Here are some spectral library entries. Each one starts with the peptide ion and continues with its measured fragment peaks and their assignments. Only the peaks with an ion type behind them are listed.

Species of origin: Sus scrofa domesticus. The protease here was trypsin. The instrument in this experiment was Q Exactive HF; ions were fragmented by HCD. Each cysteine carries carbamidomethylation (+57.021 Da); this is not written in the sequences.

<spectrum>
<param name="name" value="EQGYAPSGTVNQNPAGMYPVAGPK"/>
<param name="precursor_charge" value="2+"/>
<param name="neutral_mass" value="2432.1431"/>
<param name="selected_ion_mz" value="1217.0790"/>
<data>
  <p m_z="136.076" relInt="29" annotation="imm(Y)"/>
  <p m_z="221.094" relInt="9" annotation="GY internal"/>
  <p m_z="240.098" relInt="13" annotation="b2-H2O"/>
  <p m_z="244.166" relInt="14" annotation="y2"/>
  <p m_z="258.113" relInt="13" annotation="b2"/>
  <p m_z="297.120" relInt="32" annotation="b3-H2O"/>
  <p m_z="301.187" relInt="32" annotation="y3"/>
  <p m_z="315.129" relInt="13" annotation="b3"/>
  <p m_z="343.162" relInt="12" annotation="PSGT internal"/>
  <p m_z="372.225" relInt="31" annotation="y4"/>
  <p m_z="442.231" relInt="9" annotation="PSGTV internal"/>
  <p m_z="460.185" relInt="22" annotation="b4-H2O"/>
  <p m_z="531.217" relInt="16" annotation="b5-H2O"/>
  <p m_z="549.233" relInt="10" annotation="b5"/>
  <p m_z="556.276" relInt="14" annotation="PSGTVN internal"/>
  <p m_z="568.346" relInt="100" annotation="y6"/>
  <p m_z="731.409" relInt="32" annotation="y7"/>
  <p m_z="862.444" relInt="13" annotation="y8"/>
  <p m_z="919.473" relInt="28" annotation="y9"/>
  <p m_z="942.964" relInt="23" annotation="y19²⁺"/>
  <p m_z="1087.557" relInt="94" annotation="y11"/>
  <p m_z="1201.602" relInt="32" annotation="y12"/>
  <p m_z="1329.681" relInt="11" annotation="y13"/>
  <p m_z="1443.686" relInt="11" annotation="y14"/>
  <p m_z="1444.687" relInt="12" annotation="y14+i"/>
</data>
</spectrum>
Confidence: firm

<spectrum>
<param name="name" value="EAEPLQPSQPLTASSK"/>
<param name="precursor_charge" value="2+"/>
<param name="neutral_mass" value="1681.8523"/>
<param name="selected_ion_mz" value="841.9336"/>
<data>
  <p m_z="101.071" relInt="9" annotation="imm(Q)"/>
  <p m_z="102.055" relInt="3" annotation="a1"/>
  <p m_z="129.102" relInt="5" annotation="y1-H2O"/>
  <p m_z="147.112" relInt="5" annotation="y1"/>
  <p m_z="173.092" relInt="8" annotation="a2"/>
  <p m_z="183.077" relInt="7" annotation="b2-H2O"/>
  <p m_z="183.148" relInt="21" annotation="PL-CO internal"/>
  <p m_z="201.086" relInt="10" annotation="b2"/>
  <p m_z="209.092" relInt="5" annotation="EP-H2O internal"/>
  <p m_z="211.143" relInt="23" annotation="PL internal"/>
  <p m_z="227.102" relInt="9" annotation="EP internal"/>
  <p m_z="242.149" relInt="6" annotation="LQ internal"/>
  <p m_z="312.119" relInt="5" annotation="b3-H2O"/>
  <p m_z="313.149" relInt="7" annotation="QPS internal"/>
  <p m_z="321.177" relInt="5" annotation="y3"/>
  <p m_z="339.201" relInt="46" annotation="PLQ internal"/>
  <p m_z="392.210" relInt="4" annotation="y4"/>
  <p m_z="409.171" relInt="10" annotation="b4-H2O"/>
  <p m_z="493.260" relInt="11" annotation="y5"/>
  <p m_z="522.258" relInt="4" annotation="b5-H2O"/>
  <p m_z="523.289" relInt="4" annotation="PLQPS internal"/>
  <p m_z="563.297" relInt="12" annotation="y11-H2O²⁺"/>
  <p m_z="606.335" relInt="4" annotation="y6"/>
  <p m_z="668.316" relInt="5" annotation="b6"/>
  <p m_z="677.364" relInt="11" annotation="y13²⁺"/>
  <p m_z="703.396" relInt="36" annotation="y7"/>
  <p m_z="814.423" relInt="5" annotation="y8-NH3"/>
  <p m_z="918.485" relInt="4" annotation="y9"/>
  <p m_z="997.534" relInt="5" annotation="y10-H2O"/>
  <p m_z="1015.539" relInt="100" annotation="y10"/>
  <p m_z="1126.567" relInt="9" annotation="y11-NH3"/>
  <p m_z="1353.712" relInt="7" annotation="y13"/>
</data>
</spectrum>
Confidence: firm